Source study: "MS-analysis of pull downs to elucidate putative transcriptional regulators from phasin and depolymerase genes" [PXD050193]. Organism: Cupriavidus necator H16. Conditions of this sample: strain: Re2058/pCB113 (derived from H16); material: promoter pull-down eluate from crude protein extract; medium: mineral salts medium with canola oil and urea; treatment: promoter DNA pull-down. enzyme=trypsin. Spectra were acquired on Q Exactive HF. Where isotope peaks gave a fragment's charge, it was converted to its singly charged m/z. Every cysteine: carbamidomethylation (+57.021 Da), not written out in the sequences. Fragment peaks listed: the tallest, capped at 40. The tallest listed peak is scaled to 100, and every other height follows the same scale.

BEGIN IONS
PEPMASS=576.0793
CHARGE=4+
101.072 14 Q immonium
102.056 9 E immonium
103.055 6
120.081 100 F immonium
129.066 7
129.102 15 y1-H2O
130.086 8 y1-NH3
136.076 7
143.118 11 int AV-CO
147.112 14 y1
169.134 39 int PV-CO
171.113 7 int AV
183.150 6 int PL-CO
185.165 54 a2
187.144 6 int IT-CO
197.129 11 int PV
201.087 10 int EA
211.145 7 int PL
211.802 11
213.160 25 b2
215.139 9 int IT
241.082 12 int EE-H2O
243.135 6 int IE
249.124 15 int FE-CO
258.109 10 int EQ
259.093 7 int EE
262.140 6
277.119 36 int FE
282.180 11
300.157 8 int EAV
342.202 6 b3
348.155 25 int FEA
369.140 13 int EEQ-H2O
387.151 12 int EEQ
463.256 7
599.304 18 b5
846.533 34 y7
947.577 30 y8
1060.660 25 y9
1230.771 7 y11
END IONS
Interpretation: VIEEQPVFEAVITPLRPHVK, fairly high
Mods: none | Mass error: -0.5 ppm | Matched intensity: 92% | Bonds covered: 8 of 19 | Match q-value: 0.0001 | Order not fixed by the main ion series: V1-I2, E4-Q5, P6-E9, A10-V11, P14-V19